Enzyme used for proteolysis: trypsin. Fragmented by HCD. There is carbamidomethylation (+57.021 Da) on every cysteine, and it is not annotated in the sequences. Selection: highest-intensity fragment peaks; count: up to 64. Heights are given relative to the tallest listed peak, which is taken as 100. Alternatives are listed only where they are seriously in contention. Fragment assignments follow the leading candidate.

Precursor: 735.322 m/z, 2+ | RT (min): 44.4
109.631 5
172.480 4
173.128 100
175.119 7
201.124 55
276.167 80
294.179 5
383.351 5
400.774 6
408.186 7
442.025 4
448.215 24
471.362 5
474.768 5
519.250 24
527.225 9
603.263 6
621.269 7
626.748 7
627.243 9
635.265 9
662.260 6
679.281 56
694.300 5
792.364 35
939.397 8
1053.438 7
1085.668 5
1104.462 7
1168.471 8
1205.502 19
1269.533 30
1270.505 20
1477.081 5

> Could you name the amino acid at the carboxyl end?
It is arginine (R).

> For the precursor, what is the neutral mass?
The value is 1468.629 Da, the product of (m/z − 1.00728) and 2.

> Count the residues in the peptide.
Peptide length = 13 residues.

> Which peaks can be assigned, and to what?
y1 175.119
y2 276.167
y4 448.215
y5 519.250
y6 679.281
y7 792.364
y8 939.397
y9 1053.438
y9²⁺ 527.225
y10 1168.471
y11 1269.533
y11²⁺ 635.265
b2 201.124
y6-NH3 662.260
y11-CH4SO²⁺ 603.263
y11-NH3²⁺ 626.748
a2 173.128

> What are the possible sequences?
1. TVTDNM[Oxidation]LCAGDTR [confident, 99%]

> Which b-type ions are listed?
b2.